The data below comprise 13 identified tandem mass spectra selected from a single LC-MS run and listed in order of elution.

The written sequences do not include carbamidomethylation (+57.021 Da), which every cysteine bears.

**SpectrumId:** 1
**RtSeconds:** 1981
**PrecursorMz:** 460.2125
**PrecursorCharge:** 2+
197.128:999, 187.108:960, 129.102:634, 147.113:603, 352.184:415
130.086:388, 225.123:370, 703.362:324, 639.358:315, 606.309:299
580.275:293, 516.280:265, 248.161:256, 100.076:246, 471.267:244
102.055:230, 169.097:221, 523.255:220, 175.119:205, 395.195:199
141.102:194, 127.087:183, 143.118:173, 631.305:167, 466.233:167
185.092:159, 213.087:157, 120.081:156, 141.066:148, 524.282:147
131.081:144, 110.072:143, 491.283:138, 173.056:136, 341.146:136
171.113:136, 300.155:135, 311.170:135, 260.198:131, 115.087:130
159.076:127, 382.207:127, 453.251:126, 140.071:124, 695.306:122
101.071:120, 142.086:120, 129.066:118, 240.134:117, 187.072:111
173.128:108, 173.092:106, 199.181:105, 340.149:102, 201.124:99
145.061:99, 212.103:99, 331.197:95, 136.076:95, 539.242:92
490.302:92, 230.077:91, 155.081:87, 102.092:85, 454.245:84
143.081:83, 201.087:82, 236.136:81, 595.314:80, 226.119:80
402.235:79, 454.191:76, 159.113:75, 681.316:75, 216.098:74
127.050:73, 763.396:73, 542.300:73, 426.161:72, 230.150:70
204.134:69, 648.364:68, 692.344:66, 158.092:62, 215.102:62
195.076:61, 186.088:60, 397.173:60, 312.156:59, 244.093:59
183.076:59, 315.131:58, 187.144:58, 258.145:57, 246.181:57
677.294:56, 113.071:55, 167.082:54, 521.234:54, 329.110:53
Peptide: (pyro)-QLDGGAM(ox)TK
Est. probability: 99%
Ion assignments: {"Q immonium": 101.07, "y1-H2O+": 129.10, "y1-NH3+": 130.09, "y1+": 147.11, "int. GGA": 186.09, "a2+": 197.13, "b2+": 225.12, "int. DGG": 230.08, "y2-H2O+": 230.15, "y2+": 248.16, "a3+": 312.16, "y3-CH4SO+": 331.20, "b3+": 340.15, "y3+": 395.20, "b4+": 397.17, "y4-CH4SO+": 402.24, "b5+": 454.19, "y4+": 466.23, "y6-CH4SO+": 516.28, "y5+": 523.26, "y6+": 580.28, "y7-CH4SO+": 631.31, "y7-H2O+": 677.29, "y7+": 695.31}

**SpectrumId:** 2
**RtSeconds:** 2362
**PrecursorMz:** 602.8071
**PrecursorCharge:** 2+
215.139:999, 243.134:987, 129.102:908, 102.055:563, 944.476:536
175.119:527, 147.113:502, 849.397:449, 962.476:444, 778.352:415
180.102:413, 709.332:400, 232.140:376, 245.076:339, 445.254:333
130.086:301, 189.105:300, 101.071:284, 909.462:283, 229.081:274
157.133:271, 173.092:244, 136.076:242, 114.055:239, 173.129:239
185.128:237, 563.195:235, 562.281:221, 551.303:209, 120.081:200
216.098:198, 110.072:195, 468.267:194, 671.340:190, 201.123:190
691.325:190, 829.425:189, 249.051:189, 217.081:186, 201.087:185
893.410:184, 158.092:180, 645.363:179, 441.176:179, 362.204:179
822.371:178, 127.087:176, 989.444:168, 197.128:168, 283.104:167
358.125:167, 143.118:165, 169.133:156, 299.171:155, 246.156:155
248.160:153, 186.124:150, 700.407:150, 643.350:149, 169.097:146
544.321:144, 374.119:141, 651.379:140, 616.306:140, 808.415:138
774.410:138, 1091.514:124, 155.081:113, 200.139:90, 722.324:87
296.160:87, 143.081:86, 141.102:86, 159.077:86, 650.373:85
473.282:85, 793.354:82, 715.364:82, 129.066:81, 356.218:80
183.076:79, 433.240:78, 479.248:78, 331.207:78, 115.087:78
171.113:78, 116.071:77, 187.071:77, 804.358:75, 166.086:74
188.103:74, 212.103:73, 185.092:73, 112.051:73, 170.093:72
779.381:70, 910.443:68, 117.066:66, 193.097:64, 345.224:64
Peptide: LELASEEANTK
Est. probability: 99%
Ion assignments: {"E immonium": 102.06, "y1-H2O+": 129.10, "y1-NH3+": 130.09, "y1+": 147.11, "a2+": 215.14, "b2+": 243.13, "y2+": 248.16, "b3+": 356.22, "y3+": 362.20, "y4+": 433.24, "y5+": 562.28, "y6+": 691.33, "y7+": 778.35, "y8+": 849.40, "y9+": 962.48, "y10+": 1091.51}
Probable second peptide in the scan: IM(ox)DEVQQGLR (2+, m/z 602.80): y1+ 175.12, y3+ 345.22, y4+ 473.28, y6+ 700.41, y8+ 944.48

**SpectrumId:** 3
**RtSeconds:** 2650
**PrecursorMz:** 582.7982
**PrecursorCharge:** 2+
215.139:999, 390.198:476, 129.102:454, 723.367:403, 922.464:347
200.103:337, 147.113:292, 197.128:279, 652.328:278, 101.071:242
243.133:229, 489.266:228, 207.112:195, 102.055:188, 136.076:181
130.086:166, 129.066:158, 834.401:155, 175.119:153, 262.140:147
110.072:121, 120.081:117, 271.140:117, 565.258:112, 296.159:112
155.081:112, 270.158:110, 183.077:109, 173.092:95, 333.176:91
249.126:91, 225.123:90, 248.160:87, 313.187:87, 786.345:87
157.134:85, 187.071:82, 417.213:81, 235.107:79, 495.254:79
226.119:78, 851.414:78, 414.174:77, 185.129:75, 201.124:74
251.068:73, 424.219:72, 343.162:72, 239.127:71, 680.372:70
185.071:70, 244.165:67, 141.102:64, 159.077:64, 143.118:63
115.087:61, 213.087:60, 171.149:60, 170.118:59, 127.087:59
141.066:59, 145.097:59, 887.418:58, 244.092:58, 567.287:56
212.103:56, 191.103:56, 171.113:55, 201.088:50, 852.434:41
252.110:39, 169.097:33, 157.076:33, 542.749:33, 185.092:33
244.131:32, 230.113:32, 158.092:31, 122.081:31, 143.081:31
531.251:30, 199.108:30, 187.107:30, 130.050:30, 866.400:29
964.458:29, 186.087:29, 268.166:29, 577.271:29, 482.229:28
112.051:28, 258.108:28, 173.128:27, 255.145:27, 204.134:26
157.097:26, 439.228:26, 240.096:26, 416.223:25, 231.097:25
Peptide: EIAQAYVGADK
Est. probability: 99%
Ion assignments: {"Q immonium": 101.07, "a1+": 102.06, "int. GA": 129.07, "y1-H2O+": 129.10, "y1-NH3+": 130.09, "Y immonium": 136.08, "y1+": 147.11, "int. VG": 157.10, "int. IA-CO": 157.13, "int. AD-CO": 159.08, "int. IA": 185.13, "int. AD": 187.07, "int. AQ": 200.10, "int. AY-CO": 207.11, "a2+": 215.14, "b2-H2O+": 225.12, "int. AY": 235.11, "b2+": 243.13, "int. GAD": 244.09, "y2-H2O+": 244.13, "y2+": 262.14, "int. AQA": 271.14, "b3-H2O+": 296.16, "int. IAQ": 313.19, "y3+": 333.18, "int. VGAD": 343.16, "y4+": 390.20, "y8-H2O++": 417.21, "b4-H2O+": 424.22, "y5+": 489.27, "b5-H2O+": 495.25, "y6+": 652.33, "y7+": 723.37, "y8-NH3+": 834.40, "y9+": 922.46}

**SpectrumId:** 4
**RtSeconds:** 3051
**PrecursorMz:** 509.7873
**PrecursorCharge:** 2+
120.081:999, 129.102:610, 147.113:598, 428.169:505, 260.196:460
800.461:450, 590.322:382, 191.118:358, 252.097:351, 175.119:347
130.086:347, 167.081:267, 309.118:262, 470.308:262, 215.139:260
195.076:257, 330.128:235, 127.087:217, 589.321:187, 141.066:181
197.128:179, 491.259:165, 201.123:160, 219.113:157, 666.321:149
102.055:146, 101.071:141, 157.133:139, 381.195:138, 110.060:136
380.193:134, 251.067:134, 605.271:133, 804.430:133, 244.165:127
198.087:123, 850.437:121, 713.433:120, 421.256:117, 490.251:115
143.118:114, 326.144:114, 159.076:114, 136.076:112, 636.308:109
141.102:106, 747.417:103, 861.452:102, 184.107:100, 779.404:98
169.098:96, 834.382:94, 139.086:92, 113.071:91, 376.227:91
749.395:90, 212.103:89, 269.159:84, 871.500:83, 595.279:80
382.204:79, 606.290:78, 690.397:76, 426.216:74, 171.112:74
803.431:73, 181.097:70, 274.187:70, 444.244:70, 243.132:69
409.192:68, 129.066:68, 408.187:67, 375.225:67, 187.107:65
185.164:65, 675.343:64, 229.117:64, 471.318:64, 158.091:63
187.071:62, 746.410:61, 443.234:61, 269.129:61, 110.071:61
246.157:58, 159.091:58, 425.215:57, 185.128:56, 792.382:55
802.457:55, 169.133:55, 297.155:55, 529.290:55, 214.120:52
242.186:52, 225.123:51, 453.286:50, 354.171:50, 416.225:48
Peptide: FASGSVPVVR
Est. probability: 99%
Ion assignments: {"F immonium": 120.08, "y1-NH3+": 158.09, "y1+": 175.12, "a2+": 191.12, "b2+": 219.11, "y2+": 274.19, "y4-NH3+": 453.29, "y4+": 470.31, "y7+": 713.43, "y8+": 800.46, "y9+": 871.50}

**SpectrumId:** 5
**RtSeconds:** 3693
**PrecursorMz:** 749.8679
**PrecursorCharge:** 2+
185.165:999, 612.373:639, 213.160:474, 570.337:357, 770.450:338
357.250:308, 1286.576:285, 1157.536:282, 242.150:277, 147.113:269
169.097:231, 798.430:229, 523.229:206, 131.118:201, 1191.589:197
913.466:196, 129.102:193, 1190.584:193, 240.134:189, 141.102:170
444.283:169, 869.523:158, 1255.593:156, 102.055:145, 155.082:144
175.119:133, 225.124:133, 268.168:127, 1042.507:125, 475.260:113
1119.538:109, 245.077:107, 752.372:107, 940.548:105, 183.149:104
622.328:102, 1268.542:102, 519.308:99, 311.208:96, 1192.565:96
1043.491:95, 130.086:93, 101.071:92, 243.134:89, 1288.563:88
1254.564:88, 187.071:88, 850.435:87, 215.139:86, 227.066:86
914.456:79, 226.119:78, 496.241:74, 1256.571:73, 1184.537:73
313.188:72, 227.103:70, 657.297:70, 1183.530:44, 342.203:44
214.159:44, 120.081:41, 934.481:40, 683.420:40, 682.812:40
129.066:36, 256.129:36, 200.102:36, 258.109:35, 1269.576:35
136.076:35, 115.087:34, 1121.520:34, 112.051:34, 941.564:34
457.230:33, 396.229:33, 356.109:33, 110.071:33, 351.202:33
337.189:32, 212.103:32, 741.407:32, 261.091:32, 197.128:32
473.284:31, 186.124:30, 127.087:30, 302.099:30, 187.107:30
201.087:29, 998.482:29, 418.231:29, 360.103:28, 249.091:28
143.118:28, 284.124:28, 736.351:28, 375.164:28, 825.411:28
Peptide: VLEDEDGEPASPIK
Est. probability: 99%
Ion assignments: {"E immonium": 102.06, "y1-H2O+": 129.10, "y1-NH3+": 130.09, "y1+": 147.11, "a2+": 185.17, "b2+": 213.16, "int. PAS": 256.13, "int. GEP": 284.12, "int. EDG": 302.10, "b3+": 342.20, "y3+": 357.25, "int. DED": 360.10, "y4+": 444.28, "b4+": 457.23, "y6+": 612.37, "y8+": 798.43, "y9+": 913.47, "y10+": 1042.51, "y11+": 1157.54, "y12+": 1286.58}

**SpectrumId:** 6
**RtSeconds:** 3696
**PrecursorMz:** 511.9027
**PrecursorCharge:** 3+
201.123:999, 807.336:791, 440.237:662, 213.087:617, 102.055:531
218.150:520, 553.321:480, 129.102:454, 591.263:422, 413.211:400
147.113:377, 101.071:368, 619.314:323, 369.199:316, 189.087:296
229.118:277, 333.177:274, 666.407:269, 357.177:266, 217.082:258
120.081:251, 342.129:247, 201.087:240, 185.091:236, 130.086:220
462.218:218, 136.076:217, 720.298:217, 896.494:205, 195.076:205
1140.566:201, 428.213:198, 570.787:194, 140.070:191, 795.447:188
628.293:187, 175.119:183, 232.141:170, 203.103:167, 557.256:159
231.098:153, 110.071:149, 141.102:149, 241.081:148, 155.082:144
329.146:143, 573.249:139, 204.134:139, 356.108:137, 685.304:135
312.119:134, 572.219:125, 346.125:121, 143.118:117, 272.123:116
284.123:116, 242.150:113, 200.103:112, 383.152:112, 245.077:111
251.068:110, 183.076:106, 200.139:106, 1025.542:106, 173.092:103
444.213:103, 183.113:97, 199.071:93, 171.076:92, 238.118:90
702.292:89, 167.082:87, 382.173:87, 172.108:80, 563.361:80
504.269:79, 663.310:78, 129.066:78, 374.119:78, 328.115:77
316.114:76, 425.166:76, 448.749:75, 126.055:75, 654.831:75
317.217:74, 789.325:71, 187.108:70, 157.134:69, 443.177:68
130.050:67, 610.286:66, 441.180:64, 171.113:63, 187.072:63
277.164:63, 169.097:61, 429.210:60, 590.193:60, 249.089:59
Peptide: DLQAEAVSEEEDAK
Est. probability: 99%
Ion assignments: {"Q immonium": 101.07, "E immonium": 102.06, "y1-H2O+": 129.10, "y1-NH3+": 130.09, "y1+": 147.11, "y2-H2O+": 200.14, "a2+": 201.12, "y2+": 218.15, "b2+": 229.12, "int. AEA": 272.12, "int. EDA": 316.11, "int. SEE-H2O": 328.12, "int. QAE": 329.15, "y3+": 333.18, "int. SEE": 346.13, "int. EED-H2O": 356.11, "b3+": 357.18, "int. EED": 374.12, "b4+": 428.21, "y4-H2O+": 444.21, "y4+": 462.22, "b5+": 557.26, "y5-H2O+": 573.25, "y5+": 591.26, "b6-H2O+": 610.29, "b6+": 628.29, "y6-H2O+": 702.29, "y6+": 720.30, "y7-H2O+": 789.33, "y7+": 807.34}

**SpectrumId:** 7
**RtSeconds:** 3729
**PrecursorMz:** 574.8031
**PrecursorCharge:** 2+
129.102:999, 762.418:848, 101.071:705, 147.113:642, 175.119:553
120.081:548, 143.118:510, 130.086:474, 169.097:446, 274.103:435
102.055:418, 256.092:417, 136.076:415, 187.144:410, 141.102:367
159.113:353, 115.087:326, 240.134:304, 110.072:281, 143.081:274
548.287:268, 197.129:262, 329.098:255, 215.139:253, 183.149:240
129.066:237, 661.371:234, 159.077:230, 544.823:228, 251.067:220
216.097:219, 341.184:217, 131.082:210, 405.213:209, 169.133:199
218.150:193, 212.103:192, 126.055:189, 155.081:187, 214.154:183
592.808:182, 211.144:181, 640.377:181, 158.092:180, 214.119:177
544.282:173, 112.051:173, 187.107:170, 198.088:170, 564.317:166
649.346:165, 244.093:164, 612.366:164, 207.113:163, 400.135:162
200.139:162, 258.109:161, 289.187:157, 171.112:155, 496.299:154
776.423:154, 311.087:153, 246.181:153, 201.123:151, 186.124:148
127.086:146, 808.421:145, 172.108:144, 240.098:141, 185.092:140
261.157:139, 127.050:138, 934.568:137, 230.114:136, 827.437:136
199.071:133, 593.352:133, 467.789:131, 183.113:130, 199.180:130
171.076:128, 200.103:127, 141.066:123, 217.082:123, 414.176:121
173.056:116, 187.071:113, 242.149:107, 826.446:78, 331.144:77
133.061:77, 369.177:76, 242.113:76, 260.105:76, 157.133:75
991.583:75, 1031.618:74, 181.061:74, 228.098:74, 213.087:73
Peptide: GDTITLMQAAK
Est. probability: 99%
Ion assignments: {"Q immonium": 101.07, "y1-H2O+": 129.10, "y1-NH3+": 130.09, "y1+": 147.11, "b2+": 173.06, "y2-H2O+": 200.14, "y2-NH3+": 201.12, "y2+": 218.15, "b3-H2O+": 256.09, "b3+": 274.10, "y3+": 289.19, "b4-H2O+": 369.18, "y5+": 548.29, "y6+": 661.37, "y7+": 762.42}

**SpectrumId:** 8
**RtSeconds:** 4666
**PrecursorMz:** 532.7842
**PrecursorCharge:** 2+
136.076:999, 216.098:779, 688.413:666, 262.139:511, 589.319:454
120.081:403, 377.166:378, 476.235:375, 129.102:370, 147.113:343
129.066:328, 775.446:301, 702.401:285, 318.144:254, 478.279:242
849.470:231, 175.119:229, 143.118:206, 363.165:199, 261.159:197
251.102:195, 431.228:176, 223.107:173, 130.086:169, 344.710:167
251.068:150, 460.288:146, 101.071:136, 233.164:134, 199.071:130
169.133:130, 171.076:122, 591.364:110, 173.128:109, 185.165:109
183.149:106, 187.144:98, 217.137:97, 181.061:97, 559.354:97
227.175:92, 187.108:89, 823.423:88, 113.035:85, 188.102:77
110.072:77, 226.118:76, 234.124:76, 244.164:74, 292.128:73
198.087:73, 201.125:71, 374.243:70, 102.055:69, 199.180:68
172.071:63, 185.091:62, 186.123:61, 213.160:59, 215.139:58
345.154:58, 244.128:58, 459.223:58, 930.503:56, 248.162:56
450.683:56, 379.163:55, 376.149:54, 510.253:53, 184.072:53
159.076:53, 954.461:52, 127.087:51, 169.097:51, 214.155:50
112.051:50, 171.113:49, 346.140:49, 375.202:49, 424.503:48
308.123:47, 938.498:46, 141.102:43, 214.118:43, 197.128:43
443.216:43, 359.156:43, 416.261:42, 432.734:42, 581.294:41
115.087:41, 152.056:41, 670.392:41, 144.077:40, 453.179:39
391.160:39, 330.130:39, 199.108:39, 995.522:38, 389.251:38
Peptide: TNFLIVDDK
Est. probability: 99%
Ion assignments: {"F immonium": 120.08, "y1-H2O+": 129.10, "y1-NH3+": 130.09, "y1+": 147.11, "a2+": 188.10, "b2-H2O+": 198.09, "b2-NH3+": 199.07, "b2+": 216.10, "y2-H2O+": 244.13, "y2+": 262.14, "int. VDD": 330.13, "b3-H2O+": 345.15, "b3-NH3+": 346.14, "y3-H2O+": 359.16, "b3+": 363.17, "int. FLI": 374.24, "int. NFL": 375.20, "y3+": 377.17, "int. IVDD": 443.22, "b4-NH3+": 459.22, "y4+": 476.24, "y5+": 589.32, "b6-H2O+": 670.39, "y6+": 702.40, "y7+": 849.47}

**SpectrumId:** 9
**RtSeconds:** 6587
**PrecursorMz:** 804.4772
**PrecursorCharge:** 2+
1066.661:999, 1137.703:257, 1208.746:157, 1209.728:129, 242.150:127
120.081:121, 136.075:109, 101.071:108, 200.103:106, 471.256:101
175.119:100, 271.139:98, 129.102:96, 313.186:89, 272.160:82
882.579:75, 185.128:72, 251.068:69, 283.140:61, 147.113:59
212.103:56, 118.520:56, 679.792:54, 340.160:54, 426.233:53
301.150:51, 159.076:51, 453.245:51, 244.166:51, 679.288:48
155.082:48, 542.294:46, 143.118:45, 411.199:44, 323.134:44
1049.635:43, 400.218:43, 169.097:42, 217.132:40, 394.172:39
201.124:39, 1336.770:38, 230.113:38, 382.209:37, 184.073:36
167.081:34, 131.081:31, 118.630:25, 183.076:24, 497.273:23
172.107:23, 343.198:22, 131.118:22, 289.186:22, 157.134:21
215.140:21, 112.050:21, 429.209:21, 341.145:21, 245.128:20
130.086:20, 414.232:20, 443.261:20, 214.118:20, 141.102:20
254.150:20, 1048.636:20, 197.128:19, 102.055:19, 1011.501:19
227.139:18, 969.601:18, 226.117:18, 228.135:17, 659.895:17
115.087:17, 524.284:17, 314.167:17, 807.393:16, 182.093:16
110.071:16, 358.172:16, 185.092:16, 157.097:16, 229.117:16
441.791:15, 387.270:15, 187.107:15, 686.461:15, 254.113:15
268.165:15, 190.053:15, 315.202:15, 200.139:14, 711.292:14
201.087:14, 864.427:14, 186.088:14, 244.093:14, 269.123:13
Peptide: SAIQAAPSPVSLVLVR
Est. probability: 99%
Ion assignments: {"Q immonium": 101.07, "a2+": 131.08, "int. AP-CO": 141.10, "int. PS-CO": 157.10, "int. AI-CO": 157.13, "b2+": 159.08, "int. PS-H2O": 167.08, "int. AP": 169.10, "int. QA-CO": 172.11, "y1+": 175.12, "int. PS": 185.09, "int. AI": 185.13, "int. VS": 187.11, "int. PV": 197.13, "int. QA": 200.10, "int. SL": 201.12, "int. IQ": 242.15, "a3+": 244.17, "b3-H2O+": 254.15, "int. QAA": 271.14, "b3+": 272.16, "int. AIQ": 313.19, "b4-H2O+": 382.21, "y3+": 387.27, "b4+": 400.22, "y8++": 441.79, "a5+": 443.26, "b5-H2O+": 453.25, "b5+": 471.26, "b6-H2O+": 524.28, "b6+": 542.29, "y13-H2O++": 659.90, "y6+": 686.46, "y8+": 882.58, "y9+": 969.60, "y10-H2O+": 1048.64, "y10-NH3+": 1049.64, "y10+": 1066.66, "y11+": 1137.70, "y12+": 1208.75}

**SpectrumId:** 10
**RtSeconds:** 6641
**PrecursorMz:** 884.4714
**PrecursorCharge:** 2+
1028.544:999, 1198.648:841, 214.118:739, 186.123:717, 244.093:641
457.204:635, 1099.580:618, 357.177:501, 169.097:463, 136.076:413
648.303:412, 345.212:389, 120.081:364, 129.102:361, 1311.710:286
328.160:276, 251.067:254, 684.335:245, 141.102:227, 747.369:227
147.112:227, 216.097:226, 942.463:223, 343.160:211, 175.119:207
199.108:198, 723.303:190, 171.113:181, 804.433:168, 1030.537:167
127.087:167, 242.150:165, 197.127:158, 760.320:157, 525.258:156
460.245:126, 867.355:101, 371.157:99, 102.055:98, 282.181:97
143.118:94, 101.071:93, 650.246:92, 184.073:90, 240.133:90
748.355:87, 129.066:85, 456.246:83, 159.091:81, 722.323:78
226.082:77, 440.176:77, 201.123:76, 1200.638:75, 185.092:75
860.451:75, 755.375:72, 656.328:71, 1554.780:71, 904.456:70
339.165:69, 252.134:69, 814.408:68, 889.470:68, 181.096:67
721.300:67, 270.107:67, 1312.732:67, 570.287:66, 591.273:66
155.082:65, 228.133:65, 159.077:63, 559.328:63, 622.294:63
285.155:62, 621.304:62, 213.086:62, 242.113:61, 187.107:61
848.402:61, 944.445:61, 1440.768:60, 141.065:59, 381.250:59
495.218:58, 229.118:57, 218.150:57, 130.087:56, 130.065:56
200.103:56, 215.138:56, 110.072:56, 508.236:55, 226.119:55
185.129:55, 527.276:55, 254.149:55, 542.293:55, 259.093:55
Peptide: NVNEIVAPALVGMDPTK
Est. probability: 99%
Ion assignments: {"E immonium": 102.06, "y1-H2O+": 129.10, "y1-NH3+": 130.09, "int. AP-CO": 141.10, "int. VA-CO": 143.12, "y1+": 147.11, "int. AP": 169.10, "int. VA": 171.11, "int. PT-H2O": 181.10, "int. DP-CO": 185.09, "int. AL": 185.13, "a2+": 186.12, "int. PT": 199.11, "int. DP": 213.09, "b2+": 214.12, "int. NE-CO": 216.10, "int. NE-H2O": 226.08, "int. APA": 240.13, "int. NE": 244.09, "int. PAL": 282.18, "b3+": 328.16, "int. NEI-H2O": 339.17, "int. VNE": 343.16, "y3+": 345.21, "int. NEI": 357.18, "int. IVAP": 381.25, "b4-NH3+": 440.18, "int. VNEI": 456.25, "b4+": 457.20, "a5+": 542.29, "b5+": 570.29, "y5+": 591.27, "y6+": 648.30, "y7+": 747.37, "y8+": 860.45, "y10+": 1028.54, "y11+": 1099.58, "y12+": 1198.65, "y14+": 1440.77}

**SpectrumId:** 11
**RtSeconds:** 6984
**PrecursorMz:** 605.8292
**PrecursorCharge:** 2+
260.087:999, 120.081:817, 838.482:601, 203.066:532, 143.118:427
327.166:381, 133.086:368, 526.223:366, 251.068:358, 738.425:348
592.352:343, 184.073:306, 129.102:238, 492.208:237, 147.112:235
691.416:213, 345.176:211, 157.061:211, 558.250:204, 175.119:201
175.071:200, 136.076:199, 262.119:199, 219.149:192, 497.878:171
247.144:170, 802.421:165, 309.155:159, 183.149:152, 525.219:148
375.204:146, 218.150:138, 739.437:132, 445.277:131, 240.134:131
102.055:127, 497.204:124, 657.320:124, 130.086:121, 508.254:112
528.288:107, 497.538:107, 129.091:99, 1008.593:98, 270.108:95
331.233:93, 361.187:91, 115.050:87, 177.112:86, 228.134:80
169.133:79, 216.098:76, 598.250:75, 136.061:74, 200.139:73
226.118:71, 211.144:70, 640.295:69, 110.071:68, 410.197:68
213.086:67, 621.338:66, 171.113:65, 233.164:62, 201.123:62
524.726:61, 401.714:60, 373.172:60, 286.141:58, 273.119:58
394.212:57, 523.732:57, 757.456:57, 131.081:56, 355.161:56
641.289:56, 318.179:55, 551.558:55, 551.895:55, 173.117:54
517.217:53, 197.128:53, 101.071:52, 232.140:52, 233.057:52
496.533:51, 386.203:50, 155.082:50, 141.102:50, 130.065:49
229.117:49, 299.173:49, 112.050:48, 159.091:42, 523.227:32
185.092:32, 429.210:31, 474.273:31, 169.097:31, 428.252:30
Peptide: SDGIFVFNLAK
Est. probability: 99%
Ion assignments: {"F immonium": 120.08, "y1-H2O+": 129.10, "y1-NH3+": 130.09, "y1+": 147.11, "a2+": 175.07, "y2-H2O+": 200.14, "y2-NH3+": 201.12, "b2+": 203.07, "y2+": 218.15, "b3+": 260.09, "int. DGI": 286.14, "int. NLA": 299.17, "int. GIF": 318.18, "y3+": 331.23, "a4+": 345.18, "b4-H2O+": 355.16, "int. VFN": 361.19, "b4+": 373.17, "int. FNL": 375.20, "int. FVF": 394.21, "y4-NH3+": 428.25, "y4+": 445.28, "int. VFNL": 474.27, "int. FVFN": 508.25, "y5+": 592.35, "y6+": 691.42, "y7+": 838.48, "y9+": 1008.59}

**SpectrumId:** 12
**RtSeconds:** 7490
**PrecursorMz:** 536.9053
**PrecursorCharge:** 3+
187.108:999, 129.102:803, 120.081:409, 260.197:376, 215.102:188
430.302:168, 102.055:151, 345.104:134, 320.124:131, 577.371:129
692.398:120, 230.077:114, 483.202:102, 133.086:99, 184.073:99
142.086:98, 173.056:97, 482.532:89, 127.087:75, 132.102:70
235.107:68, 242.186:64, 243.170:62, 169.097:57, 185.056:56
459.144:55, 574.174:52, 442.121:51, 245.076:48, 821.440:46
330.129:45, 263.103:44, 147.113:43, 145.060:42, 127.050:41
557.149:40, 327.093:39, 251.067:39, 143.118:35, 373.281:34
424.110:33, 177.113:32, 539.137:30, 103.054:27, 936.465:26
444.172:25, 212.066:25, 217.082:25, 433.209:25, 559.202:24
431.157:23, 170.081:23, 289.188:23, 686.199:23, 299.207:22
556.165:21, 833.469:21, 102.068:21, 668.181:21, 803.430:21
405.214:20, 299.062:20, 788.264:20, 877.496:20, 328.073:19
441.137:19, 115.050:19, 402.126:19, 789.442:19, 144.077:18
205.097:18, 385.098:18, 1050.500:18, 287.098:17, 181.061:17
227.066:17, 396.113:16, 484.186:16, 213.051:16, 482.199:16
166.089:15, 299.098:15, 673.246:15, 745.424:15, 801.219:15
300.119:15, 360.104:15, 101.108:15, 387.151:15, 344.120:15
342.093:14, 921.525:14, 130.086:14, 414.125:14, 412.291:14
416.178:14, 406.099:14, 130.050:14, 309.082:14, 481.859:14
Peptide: DVDGGDNDEDFGLKL
Est. probability: 99%
Ion assignments: {"K immonium": 101.11, "E immonium": 102.06, "int. GG": 115.05, "F immonium": 120.08, "y1+": 132.10, "int. DG-CO": 145.06, "int. DG": 173.06, "a2+": 187.11, "int. FG": 205.10, "b2+": 215.10, "int. DE-CO": 217.08, "int. DE-H2O": 227.07, "int. DN": 230.08, "int. DF-CO": 235.11, "y2-H2O+": 242.19, "y2-NH3+": 243.17, "int. DE": 245.08, "y2+": 260.20, "int. DF": 263.10, "int. GDN": 287.10, "y5++": 289.19, "int. GLK": 299.21, "int. DFG": 320.12, "b3+": 330.13, "int. DED-H2O": 342.09, "int. GGDN": 344.12, "int. DND": 345.10, "int. DED": 360.10, "y3+": 373.28, "b4+": 387.15, "int. GDND": 402.13, "y4-H2O+": 412.29, "a5+": 416.18, "y4+": 430.30, "int. DFGL": 433.21, "b5+": 444.17, "b6+": 559.20, "y5+": 577.37, "b7+": 673.25, "y6+": 692.40, "b8+": 788.26, "y7-H2O+": 803.43, "y7+": 821.44, "y8+": 936.47, "y9+": 1050.50}

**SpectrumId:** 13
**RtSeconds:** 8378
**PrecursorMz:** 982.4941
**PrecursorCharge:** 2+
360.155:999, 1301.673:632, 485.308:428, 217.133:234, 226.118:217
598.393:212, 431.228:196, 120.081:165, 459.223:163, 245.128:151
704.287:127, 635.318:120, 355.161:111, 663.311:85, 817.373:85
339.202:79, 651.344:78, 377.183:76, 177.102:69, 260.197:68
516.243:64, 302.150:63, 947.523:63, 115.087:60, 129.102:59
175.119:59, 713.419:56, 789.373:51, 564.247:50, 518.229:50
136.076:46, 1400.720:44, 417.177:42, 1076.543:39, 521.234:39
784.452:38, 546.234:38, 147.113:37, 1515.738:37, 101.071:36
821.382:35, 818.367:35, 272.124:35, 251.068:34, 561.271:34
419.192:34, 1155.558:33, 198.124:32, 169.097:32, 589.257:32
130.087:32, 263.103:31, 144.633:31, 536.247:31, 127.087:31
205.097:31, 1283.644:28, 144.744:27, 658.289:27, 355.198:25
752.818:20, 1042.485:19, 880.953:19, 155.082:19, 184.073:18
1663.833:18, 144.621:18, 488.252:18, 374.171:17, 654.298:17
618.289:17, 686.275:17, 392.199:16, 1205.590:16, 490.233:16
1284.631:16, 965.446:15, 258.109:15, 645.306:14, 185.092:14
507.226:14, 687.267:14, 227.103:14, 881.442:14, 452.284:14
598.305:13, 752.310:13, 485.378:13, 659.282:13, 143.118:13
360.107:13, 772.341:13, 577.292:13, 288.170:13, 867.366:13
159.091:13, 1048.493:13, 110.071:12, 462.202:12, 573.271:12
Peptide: GFPFDVPQEYADLPQLK
Est. probability: 98%
Ion assignments: {"Q immonium": 101.07, "F immonium": 120.08, "y1-H2O+": 129.10, "y1-NH3+": 130.09, "Y immonium": 136.08, "y1+": 147.11, "a2+": 177.10, "b2+": 205.10, "y2+": 260.20, "b3+": 302.15, "int. LPQ": 339.20, "int. PQE": 355.16, "int. PFD": 360.16, "int. FPF": 392.20, "int. LPQL": 452.28, "int. PFDV": 459.22, "y4+": 485.31, "int. FPFD": 507.23, "a5+": 536.25, "b5-H2O+": 546.23, "b5+": 564.25, "int. PQEYA": 589.26, "y5+": 598.39, "a6+": 635.32, "b6-H2O+": 645.31, "y11++": 651.34, "b6+": 663.31, "int. PQEYAD": 704.29, "y6+": 713.42, "y7+": 784.45, "y8+": 947.52, "y11+": 1301.67}

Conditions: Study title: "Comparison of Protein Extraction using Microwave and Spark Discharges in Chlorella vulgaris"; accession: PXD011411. The sample comes from Chlorella vulgaris. Pellets bead-homogenised in TRIS/NaCl/TCEP buffer with CHAPS rinse; acetone precipitation, TCEP reduction, iodoacetamide alkylation, trypsin digestion, C18 stage-tip desalting; nano-LC reversed-phase C18 245 min gradient on Q Exactive, DDA Top10 HCD, label-free. Sample details: material: whole cells; treatment: spark discharge; extract: pellet; time: directly processed. The peptides come from proteins digested with trypsin. Fragmentation was carried out by HCD, with Q Exactive as the instrument.